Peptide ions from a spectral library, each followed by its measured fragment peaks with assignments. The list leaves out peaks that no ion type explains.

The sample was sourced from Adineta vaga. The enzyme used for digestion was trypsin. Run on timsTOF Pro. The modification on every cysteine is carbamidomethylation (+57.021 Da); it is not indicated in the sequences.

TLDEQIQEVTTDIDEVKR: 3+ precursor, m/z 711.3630
1917.941;100 <y16+>
1076.559;49 <y9+>
1432.726;40 <y12+>
1415.707;27 <y12-NH3+>
1545.809;26 <y13+>
1304.671;25 <y11+>
1175.628;22 <y10+>
1673.870;20 <y14+>
1802.912;18 <y15+>
373.137;17 <int(DEQ)>
587.266;17 <b5+>
700.352;13 <b6+>
1899.916;12 <y16-H2O+>
330.166;10 <b3+>
2132.082;10 <precursor+>
486.221;9 <int(LDEQ)>
1784.903;8 <y15-H2O+>
2031.025;8 <y17+>
569.257;8 <b5-H2O+>
459.211;7 <b4+>
707.861;6 <y12-H2O++>
957.453;6 <b8+>
682.336;5 <b6-H2O+>
371.192;5 <int(EQI)>
215.140;5 <b2+>
950.462;4 <y16-H2O++>
441.197;3 <b4-H2O+>
1527.804;3 <y13-H2O+>
357.178;3 <int(QEV)>
245.075;3 <int(DE)>
Assignment confidence: very strong, 99%